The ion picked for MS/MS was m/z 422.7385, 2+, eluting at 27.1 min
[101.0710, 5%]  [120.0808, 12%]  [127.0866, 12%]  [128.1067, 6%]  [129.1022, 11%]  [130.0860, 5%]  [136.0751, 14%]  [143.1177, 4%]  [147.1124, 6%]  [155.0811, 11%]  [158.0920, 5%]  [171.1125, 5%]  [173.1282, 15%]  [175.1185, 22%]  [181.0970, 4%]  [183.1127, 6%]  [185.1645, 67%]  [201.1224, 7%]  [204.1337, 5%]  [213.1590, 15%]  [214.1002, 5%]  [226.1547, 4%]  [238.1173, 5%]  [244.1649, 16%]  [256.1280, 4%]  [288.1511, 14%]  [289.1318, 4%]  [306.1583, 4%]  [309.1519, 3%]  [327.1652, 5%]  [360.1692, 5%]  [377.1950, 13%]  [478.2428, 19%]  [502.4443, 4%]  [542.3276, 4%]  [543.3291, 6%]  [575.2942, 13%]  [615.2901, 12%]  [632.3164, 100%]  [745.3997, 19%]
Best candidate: VLGPTAMR, probability 99%
Modifications: none
Monoisotopic mass: 843.4637 Da
Error: -1.4 ppm
Bond coverage: 7 of 7
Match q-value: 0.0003
From protein: Myeloperoxidase (MPO, P05164)
Cleavage: one end was not made by the enzyme
Residues whose order the peaks leave open: none
Interpreted peaks:
ion	m/z
y6	632.3164
a2	185.1645
y1	175.1185
y4	478.2428
y7	745.3997
b2	213.1590
y5++	288.1511
y5	575.2942
y3	377.1950
int(GP-CO)	127.0866
y6-NH3	615.2901
int(GP)	155.0811
y1-NH3	158.0920
int(GPT-H2O)	238.1173
int(GPTA)	327.1652
y3-NH3	360.1692
int(LG)	171.1125
int(LG-CO)	143.1177
y2	306.1583
y2-NH3	289.1318
int(GPT)	256.1280

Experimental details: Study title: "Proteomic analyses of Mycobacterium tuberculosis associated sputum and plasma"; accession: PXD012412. The study's record names Mycobacterium tuberculosis and Homo sapiens. Sample details: extract: FASP tryptic digest. The digestion used trypsin. Spectra from Q Exactive, fragmentation method HCD.